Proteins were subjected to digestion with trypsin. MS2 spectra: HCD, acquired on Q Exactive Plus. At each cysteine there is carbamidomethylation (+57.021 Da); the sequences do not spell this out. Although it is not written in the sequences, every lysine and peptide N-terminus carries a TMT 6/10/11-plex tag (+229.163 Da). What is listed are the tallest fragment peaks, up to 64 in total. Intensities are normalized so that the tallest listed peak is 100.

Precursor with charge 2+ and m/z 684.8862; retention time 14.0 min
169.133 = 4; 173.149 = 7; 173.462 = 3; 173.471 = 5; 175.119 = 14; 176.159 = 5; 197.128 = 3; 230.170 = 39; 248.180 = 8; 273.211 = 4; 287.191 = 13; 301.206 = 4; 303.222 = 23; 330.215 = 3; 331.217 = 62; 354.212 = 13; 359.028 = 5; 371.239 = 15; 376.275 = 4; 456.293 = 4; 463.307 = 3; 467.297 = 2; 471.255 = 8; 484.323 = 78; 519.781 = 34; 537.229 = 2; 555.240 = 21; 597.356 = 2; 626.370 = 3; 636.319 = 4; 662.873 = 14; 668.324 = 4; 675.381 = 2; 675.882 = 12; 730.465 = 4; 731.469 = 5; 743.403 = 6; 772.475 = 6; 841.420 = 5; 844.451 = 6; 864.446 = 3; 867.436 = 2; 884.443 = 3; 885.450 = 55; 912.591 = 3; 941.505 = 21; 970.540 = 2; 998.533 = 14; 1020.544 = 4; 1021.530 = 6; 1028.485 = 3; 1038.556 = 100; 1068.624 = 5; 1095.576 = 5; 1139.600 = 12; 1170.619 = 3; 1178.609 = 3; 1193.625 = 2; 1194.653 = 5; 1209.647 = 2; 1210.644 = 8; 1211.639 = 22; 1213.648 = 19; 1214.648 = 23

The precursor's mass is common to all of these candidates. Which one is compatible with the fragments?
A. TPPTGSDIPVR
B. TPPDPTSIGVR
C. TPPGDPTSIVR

Option: A; peptide: TPPTGSDIPVR. b and y ions matched in the spectrum: 15 for A, 9 for B and 9 for C.

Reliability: 99%
Annotated peaks: 175.119 is y1; 371.239 is y3; 484.323 is y4; 743.403 is y7; 844.451 is y8; 941.505 is y9; 471.255 is y9^2; 1038.556 is y10; 519.781 is y10^2; 331.217 is b1; 626.370 is b4; 885.450 is b7; 998.533 is b8; 1095.576 is b9; 1194.653 is b10; 354.212 is y3-17; 467.297 is y4-17; 1020.544 is y10-18; 1021.530 is y10-17; 867.436 is b7-18; 303.222 is a1; 970.540 is a8; 675.882 is prec-18^2; 169.133 is internal PV-28; 197.128 is internal PV; 555.240 is internal PPTGSD; 230.170 is intact tag